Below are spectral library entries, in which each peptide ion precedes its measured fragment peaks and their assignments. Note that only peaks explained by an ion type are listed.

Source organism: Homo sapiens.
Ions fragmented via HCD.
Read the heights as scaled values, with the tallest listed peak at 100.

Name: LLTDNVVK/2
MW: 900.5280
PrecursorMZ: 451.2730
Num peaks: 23
129.10 12 y(1)-H2O+
130.09 6 y(1)-NH3+
147.11 9 y(1)+
186.12 2 internal NV-CO
187.14 49 internal LT-CO
199.18 77 a(2)+
214.12 2 internal NV
215.14 20 internal LT
227.18 19 b(2)+
228.17 1 y(2)-H2O+
246.18 12 y(2)+
329.15 3 internal DNV
331.13 10 internal TDN
345.25 2 y(3)+
385.72 6 y(7)-H2O++
430.19 18 internal TDNV
442.27 10 prec-H2O++
459.29 10 y(4)+
574.32 11 y(5)+
657.36 2 y(6)-H2O+
675.37 100 y(6)+
770.44 7 y(7)-H2O+
788.45 23 y(7)+
Match probability: 99%

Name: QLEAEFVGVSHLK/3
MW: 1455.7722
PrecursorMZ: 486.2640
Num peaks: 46
110.07 6 imm(H)
120.08 43 imm(F)
129.10 6 y(1)-H2O+
130.09 2 y(1)-NH3+
147.11 5 y(1)+
173.09 3 internal EA-CO
183.08 3 internal EA-H2O
197.10 2 internal SH-CO
201.09 14 internal EA
214.15 5 a(2)+
224.14 5 b(2)-H2O+
225.10 12 internal SH
225.12 8 b(2)-NH3+
242.15 3 b(2)+
243.13 2 internal LE
251.15 5 internal HL
260.20 6 y(2)+
277.12 2 internal EF
312.12 6 internal EAE-H2O
320.69 7 y(6)++
324.17 2 internal VSH
330.13 6 internal EAE
338.18 6 internal SHL
348.15 2 internal AEF
354.16 12 b(3)-NH3+
370.22 2 y(7)++
371.19 2 b(3)+
381.19 10 internal GVSH
397.26 8 y(3)+
424.22 7 b(4)-H2O+
425.20 8 b(4)-NH3+
466.28 14 y(4)-H2O+
480.26 2 prec-H2O+++
484.29 28 y(4)+
499.27 2 y(9)-H2O++
553.26 24 b(5)-H2O+
571.27 9 b(5)+
583.36 8 y(5)+
622.37 2 y(6)-H2O+
640.38 100 y(6)+
690.35 2 a(6)+
700.33 21 b(6)-H2O+
718.34 5 b(6)+
739.45 23 y(7)+
856.42 2 b(8)-H2O+
886.51 7 y(8)+
Match probability: 99%

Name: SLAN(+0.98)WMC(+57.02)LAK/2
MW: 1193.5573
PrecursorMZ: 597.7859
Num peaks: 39
129.10 5 y(1)-H2O+
130.09 2 y(1)-NH3+
133.04 1 imm(C(cam))
147.11 6 y(1)+
157.13 2 internal LA-CO
159.09 11 imm(W)
173.13 100 a(2)+
185.13 1 internal LA
187.07 1 internal AN(+0.98)
200.14 2 y(2)-H2O+
201.12 30 b(2)+
218.15 6 y(2)+
246.13 3 internal C(+57.02)L-CO
254.15 1 b(3)-H2O+
272.16 3 b(3)+
274.12 5 internal C(+57.02)L
290.13 2 internal WM-CO
292.08 5 internal MC(+57.02)
300.16 1 internal LAN(+0.98)
302.11 5 internal N(+0.98)W
318.13 2 internal WM
331.23 7 y(3)+
345.16 5 internal C(+57.02)LA
369.18 1 b(4)-H2O+
373.15 9 internal AN(+0.98)W
387.19 2 b(4)+
396.18 1 y(6)-NH3++
405.16 4 internal MC(+57.02)L
433.15 3 internal N(+0.98)WM
476.20 2 internal MC(+57.02)LA
478.16 4 internal WMC(+57.02)
491.26 15 y(4)+
504.19 4 internal AN(+0.98)WM
555.26 2 b(5)-H2O+
593.19 2 internal N(+0.98)WMC(+57.02)
622.30 13 y(5)+
808.38 9 y(6)+
923.41 10 y(7)+
994.45 17 y(8)+
Match probability: 99%